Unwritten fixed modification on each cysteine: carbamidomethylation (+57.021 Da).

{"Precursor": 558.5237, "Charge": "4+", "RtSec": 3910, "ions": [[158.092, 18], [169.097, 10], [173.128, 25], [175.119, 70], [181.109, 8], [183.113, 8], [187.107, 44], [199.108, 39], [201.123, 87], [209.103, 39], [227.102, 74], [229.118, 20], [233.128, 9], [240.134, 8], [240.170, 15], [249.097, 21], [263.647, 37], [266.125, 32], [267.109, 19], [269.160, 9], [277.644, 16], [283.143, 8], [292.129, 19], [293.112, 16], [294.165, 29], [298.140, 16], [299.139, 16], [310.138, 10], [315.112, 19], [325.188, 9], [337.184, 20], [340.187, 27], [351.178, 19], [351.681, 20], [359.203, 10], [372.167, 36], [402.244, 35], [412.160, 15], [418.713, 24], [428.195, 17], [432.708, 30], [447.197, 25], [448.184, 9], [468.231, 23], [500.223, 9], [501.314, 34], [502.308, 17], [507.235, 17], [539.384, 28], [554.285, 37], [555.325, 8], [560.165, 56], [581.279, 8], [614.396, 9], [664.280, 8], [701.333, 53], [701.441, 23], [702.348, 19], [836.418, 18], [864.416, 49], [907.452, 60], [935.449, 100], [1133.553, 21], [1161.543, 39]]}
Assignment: RHPYFYAPELLYYAHQY
Assignment confidence: confident, 99%
Alternative assignments: none
Elemental formula: C110H143N25O26
Intensity explained: 39%
Source protein: Albumin (ALB, A0A6I9IHM8)
Residues: 168-184
Organism: Vicugna pacos
Measured neutral mass: 2230.066 Da
Order not fixed by the main ion series: R1-H2, P3-Y4, P8-E9, L10-A14, Q16-Y17
Assignments:
| m/z | ion |
|---|---|
| 187.107 | b3-18^2 |
| 277.644 | b4^2 |
| 292.129 | y2-18 |
| 293.112 | y2-17 |
| 294.165 | b2 |
| 298.140 | int APE |
| 310.138 | y2 |
| 340.187 | int PEL |
| 351.178 | b5^2 |
| 372.167 | int YAH |
| 432.708 | b6^2 |
| 447.197 | y3 |
| 468.231 | b7^2 |
| 500.223 | y4-18 |
| 554.285 | b4 |
| 581.279 | b9^2 |
| 664.280 | y5-17 |
| 836.418 | a6 |
| 864.416 | b6 |
| 907.452 | a7 |
| 935.449 | b7 |
| 1133.553 | a9 |
| 1161.543 | b9 |

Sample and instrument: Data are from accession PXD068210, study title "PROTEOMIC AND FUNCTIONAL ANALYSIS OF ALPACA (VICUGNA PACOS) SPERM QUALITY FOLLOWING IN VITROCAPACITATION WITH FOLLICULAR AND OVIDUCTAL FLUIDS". organism=Vicugna pacos. Digestion was done with trypsin. Acquired on Q Exactive with HCD.